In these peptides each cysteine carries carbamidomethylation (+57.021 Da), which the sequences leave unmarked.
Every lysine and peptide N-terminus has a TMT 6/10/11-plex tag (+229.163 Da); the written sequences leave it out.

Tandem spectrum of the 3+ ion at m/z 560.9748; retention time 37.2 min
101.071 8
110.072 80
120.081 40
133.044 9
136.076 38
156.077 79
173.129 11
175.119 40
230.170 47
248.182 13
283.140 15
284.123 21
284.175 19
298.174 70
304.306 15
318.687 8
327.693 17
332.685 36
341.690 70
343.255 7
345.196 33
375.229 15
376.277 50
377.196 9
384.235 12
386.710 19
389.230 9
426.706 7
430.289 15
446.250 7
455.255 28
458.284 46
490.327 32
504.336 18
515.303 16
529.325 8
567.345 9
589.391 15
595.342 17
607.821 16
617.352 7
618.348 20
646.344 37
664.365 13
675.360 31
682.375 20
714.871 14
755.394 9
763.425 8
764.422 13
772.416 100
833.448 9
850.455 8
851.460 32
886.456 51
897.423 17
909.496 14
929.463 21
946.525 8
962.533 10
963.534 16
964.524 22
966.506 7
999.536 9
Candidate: DIHSINPGQLMAR
Confidence in the match: near certain
Not ruled out: -
Elemental formula: C69[13C]4H122N21[15N]O21S
Mass error: +2.7 ppm
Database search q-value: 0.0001
Protein: STARD3 N-terminal like (Stard3nl, Q5U205)
Position in protein: 24-36
Precursor neutral mass: 1679.903 Da
Labelled peaks:
y7 772.416
imm H 110.072
b4(2+) 341.690
b3(2+) 298.174
y8 886.456
cleaved tag 230.170
b2 458.284
y1 175.119
b4-H2O(2+) 332.685
b1 345.196
y6 675.360
b6(2+) 455.255
b4 682.375
y5 618.348
y7(2+) 386.710
b3 595.342
a2 430.289
internal PGQ 283.140
b6 909.496
b4-H2O 664.365
y9 999.536
b5-H2O(2+) 389.230
y7-NH3 755.394
y3 377.196
a3 567.345
imm Q 101.071
b6-H2O(2+) 446.250

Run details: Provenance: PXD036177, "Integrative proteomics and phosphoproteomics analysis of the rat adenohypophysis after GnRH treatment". Derived from Rattus norvegicus. Conditions of this sample: material: adenohypophysis; multiplexed conditions: negative control and GnRH (gonadorelin) treated. Digestion: trypsin. The mass spectrometer used was Q Exactive HF, with HCD as the fragmentation method.